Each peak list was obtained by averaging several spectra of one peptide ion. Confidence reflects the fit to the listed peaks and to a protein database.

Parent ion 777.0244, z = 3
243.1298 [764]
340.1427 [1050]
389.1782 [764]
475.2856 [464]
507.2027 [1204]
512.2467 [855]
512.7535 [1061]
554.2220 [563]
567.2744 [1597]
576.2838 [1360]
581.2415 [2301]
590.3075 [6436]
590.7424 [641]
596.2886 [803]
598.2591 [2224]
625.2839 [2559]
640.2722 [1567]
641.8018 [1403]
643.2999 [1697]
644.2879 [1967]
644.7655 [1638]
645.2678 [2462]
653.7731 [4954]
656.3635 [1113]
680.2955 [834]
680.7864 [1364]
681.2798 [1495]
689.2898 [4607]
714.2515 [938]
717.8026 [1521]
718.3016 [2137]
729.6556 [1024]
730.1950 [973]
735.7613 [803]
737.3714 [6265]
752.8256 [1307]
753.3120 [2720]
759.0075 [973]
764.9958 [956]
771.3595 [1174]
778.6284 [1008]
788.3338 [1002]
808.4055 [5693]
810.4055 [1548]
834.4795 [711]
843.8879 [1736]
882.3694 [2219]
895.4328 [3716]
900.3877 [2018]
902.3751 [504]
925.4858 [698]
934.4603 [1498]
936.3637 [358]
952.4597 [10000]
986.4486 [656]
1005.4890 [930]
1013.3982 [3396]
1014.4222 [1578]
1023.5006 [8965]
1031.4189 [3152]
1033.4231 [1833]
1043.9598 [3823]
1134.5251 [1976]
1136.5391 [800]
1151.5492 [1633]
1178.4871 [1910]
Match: ELDERPC(+57.02)MFQAGSAFN(+0.98)GTGIK
Certainty: confident, 99%
Elemental formula: C99H153N27O34S2
Calculated mass: 2328.0515 Da
Explained intensity: 77%
Cleavages seen: 13 of 20
Order not fixed by the main ion series: E1-L2, E4-R5, P6-C7, G17-K21
Fragment ions:
243.1298	b2
340.1427	b3-H2O
475.2856	y5
507.2027	b8-H2O++
512.2467	y11++
512.7535	y11++ isotope
567.2744	y12-H2O++
576.2838	y12++
581.2415	b9-NH3++
590.3075	y6
625.2839	b5-H2O
643.2999	b5
644.7655	b10-H2O++
645.2678	b10-NH3++
653.7731	b10++
680.2955	b11-H2O++
680.7864	b11-NH3++
681.2798	b11-NH3++ isotope
689.2898	b11++
717.8026	b12++
718.3016	b12++ isotope
737.3714	y7
788.3338	b14-NH3++
808.4055	y8
843.8879	y16++
882.3694	b7-H2O
895.4328	y9
900.3877	b7
934.4603	y10-H2O
952.4597	y10
986.4486	y18++
1005.4890	y11-H2O
1013.3982	b8-H2O
1023.5006	y11
1031.4189	b8
1043.9598	y19++
1134.5251	y12-NH3
1151.5492	y12
1178.4871	b9

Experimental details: The sample was prepared from Zea mays. Fragmentation | CID.